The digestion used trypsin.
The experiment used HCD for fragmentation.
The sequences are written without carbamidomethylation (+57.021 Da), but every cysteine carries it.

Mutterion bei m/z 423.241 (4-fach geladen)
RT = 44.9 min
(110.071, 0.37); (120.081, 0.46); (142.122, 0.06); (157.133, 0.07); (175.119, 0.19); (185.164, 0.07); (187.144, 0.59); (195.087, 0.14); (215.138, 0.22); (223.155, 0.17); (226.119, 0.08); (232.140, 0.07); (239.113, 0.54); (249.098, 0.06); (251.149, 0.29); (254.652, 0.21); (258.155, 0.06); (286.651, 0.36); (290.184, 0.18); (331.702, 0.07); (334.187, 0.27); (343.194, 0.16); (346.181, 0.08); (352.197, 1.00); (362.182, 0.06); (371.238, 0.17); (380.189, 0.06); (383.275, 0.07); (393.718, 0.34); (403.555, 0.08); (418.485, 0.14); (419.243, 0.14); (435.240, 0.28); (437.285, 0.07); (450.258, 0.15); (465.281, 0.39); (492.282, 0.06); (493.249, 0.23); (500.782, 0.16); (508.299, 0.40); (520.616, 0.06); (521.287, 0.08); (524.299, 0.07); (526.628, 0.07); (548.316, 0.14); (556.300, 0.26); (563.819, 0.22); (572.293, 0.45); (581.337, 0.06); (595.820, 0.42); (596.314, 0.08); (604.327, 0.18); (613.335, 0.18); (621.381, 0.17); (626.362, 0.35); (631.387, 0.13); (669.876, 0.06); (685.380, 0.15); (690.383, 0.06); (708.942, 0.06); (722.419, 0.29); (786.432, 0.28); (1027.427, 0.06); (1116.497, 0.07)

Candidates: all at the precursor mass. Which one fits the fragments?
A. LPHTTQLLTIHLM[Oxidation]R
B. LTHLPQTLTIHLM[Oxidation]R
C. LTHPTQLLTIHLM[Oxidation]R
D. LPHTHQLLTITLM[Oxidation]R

Best fit: B

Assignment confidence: 99%
Fragment annotation: 110.071 [imm H]; 175.119 [y1]; 187.144 [a2]; 215.138 [b2]; 223.155 [int(HL-CO)]; 226.119 [int(PQ)]; 239.113 [int(TH)]; 251.149 [int(HL)]; 254.652 [y4-CH4SO++]; 258.155 [y2-CH4SO]; 286.651 [y4++]; 334.187 [y8+++]; 343.194 [y5++]; 352.197 [b3]; 371.238 [y3-CH4SO]; 393.718 [y6++]; 419.243 [b11+++]; 435.240 [y3]; 437.285 [a4]; 450.258 [y7++]; 465.281 [b4]; 500.782 [y8++]; 508.299 [y4-CH4SO]; 556.300 [y9-NH3++]; 572.293 [y4]; 581.337 [y10-CH4SO++]; 604.327 [y10-H2O++]; 613.335 [y10++]; 621.381 [y5-CH4SO]; 669.876 [y11++]; 685.380 [y5]; 690.383 [b6]; 786.432 [y6]